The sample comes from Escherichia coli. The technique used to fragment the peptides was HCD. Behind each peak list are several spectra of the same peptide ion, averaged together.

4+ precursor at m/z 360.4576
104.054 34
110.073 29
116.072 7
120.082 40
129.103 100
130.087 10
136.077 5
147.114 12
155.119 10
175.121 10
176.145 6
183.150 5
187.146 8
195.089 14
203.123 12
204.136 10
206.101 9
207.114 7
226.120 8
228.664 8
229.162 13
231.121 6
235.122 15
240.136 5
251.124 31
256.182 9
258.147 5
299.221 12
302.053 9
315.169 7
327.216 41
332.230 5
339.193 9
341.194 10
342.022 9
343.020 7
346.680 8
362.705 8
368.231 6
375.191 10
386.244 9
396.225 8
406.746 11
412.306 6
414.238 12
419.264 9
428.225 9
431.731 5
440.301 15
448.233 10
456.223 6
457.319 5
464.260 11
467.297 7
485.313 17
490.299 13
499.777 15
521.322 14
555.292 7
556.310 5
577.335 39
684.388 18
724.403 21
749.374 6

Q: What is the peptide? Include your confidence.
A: VKGTVVMFSASGKK (prob. 99%)

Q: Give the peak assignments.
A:
104.054	immonium M
120.082	immonium F
129.103	y1-H2O
130.087	y1-NH3
147.114	y1
240.136	internal-GTV-H2O
258.147	internal-GTV
332.230	y3
362.705	y7 2+
368.231	b4-H2O
386.244	b4
419.264	y4
428.225	y8 2+
457.319	a5
467.297	b5-H2O
485.313	b5
490.299	y5
577.335	y6
724.403	y7

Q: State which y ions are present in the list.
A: y1, y3, y4, y5, y6, y7 and y8.

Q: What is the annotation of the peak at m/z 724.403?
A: m/z 724.403, ion y7, the last 7 residues (FSASGKK), charge 1+.

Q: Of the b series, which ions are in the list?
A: b4 and b5.